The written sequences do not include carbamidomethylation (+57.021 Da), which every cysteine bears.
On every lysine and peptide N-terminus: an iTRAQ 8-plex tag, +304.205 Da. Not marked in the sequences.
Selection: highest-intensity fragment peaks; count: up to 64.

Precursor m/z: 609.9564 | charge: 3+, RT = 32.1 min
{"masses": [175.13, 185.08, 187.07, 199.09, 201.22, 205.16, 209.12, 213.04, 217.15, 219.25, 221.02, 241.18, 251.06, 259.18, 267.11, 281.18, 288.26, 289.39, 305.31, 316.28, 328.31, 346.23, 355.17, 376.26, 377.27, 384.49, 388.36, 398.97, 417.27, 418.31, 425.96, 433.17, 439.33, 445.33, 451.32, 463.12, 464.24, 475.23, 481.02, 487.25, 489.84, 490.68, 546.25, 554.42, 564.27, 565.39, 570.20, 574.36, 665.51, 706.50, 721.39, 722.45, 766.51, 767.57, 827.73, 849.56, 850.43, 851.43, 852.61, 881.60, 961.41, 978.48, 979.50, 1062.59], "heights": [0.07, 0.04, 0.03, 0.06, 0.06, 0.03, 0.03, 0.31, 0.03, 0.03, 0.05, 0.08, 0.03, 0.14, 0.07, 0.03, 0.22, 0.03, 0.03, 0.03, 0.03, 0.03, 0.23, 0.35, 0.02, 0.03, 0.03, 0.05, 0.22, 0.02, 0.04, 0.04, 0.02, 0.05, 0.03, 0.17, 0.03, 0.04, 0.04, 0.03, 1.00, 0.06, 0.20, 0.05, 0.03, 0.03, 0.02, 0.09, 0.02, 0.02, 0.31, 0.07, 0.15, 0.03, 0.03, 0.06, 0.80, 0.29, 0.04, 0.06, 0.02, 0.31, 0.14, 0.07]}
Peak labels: 175.13 = y1+; 209.12 = y3++; 288.26 = y2+; 376.26 = b1+; 377.27 = b1+ M+1; 417.27 = y3+; 418.31 = y3+ M+1; 445.33 = b2-H2O+; 463.12 = b2+; 464.24 = b2+ M+1; 489.84 = y8++; 546.25 = y4+; 554.42 = y9++; 564.27 = a3+; 574.36 = b3-H2O+; 721.39 = b4+; 722.45 = b4+ M+1; 766.51 = y6+; 767.57 = y6+ M+1; 850.43 = b5+; 851.43 = b5+ M+1; 978.48 = y8+; 979.50 = y8+ M+1; 1062.59 = b7+
Possible identities:
#1 ASEEEPDYGEELR	99%
Formula: C70[13C]7H118N19[15N]O31
Theoretical neutral mass: 1826.8477 Da
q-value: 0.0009

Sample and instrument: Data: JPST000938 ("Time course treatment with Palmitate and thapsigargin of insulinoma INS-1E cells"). Species of origin: Rattus rattus. Sample conditions: material: INS-1E insulinoma cells; strain: INS-1E. Digestion was done with trypsin. Tandem mass spectra were obtained on LTQ Orbitrap Velos by means of CID fragmentation. MS2 resolution: low (0.5 m/z tolerance).